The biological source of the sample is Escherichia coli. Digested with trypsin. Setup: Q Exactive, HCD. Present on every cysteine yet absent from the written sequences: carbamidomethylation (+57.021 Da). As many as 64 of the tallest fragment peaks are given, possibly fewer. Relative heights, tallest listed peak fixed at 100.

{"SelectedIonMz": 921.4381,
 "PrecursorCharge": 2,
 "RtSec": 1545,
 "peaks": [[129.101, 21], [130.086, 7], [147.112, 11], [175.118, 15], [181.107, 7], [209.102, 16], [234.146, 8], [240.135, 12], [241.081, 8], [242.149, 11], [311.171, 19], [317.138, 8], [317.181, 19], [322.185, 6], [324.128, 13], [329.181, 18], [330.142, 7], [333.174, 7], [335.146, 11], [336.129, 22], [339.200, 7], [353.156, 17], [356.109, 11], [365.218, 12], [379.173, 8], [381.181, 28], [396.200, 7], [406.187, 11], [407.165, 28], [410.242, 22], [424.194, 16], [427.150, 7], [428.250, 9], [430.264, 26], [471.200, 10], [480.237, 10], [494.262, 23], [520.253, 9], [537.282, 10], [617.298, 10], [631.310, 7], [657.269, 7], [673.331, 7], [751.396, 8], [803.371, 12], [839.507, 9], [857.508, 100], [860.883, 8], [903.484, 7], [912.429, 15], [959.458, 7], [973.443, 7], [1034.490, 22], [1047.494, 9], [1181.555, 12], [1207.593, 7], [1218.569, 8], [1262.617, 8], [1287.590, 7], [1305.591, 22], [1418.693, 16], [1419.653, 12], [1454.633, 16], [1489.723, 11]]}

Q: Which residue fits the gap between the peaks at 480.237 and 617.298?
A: A residue mass of 137.059, that of histidine (H), matches the observed gap of 137.061.

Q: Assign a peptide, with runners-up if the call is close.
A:
1. QSHAISTASGVGEHFADK, probability 90%

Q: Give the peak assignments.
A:
* 147.112 = y1
* 333.174 = y3
* 480.237 = y4
* 617.298 = y5
* 803.371 = y7
* 959.458 = y9
* 1218.569 = y12
* 1305.591 = y13
* 1418.693 = y14
* 1489.723 = y15
* 353.156 = b3
* 424.194 = b4
* 537.282 = b5
* 520.253 = b11++
* 129.101 = y1-H2O
* 130.086 = y1-NH3
* 1287.590 = y13-H2O
* 335.146 = b3-H2O
* 336.129 = b3-NH3
* 406.187 = b4-H2O
* 407.165 = b4-NH3
* 1207.593 = b13-H2O
* 396.200 = a4
* 912.429 = precursor-H2O++
* 322.185 = int. HAI
* 324.128 = int. GEH
* 471.200 = int. GEHF

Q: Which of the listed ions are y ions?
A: y1, y3, y4, y5, y7, y9, y12, y13, y14 and y15.

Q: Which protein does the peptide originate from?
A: UDP-N-acetylmuramoyl-tripeptide--D-alanyl-D-alanine ligase (murF, P11880), residues 393 to 410.

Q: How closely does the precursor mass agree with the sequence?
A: Theoretical m/z 921.4425; mass error -4.7 ppm.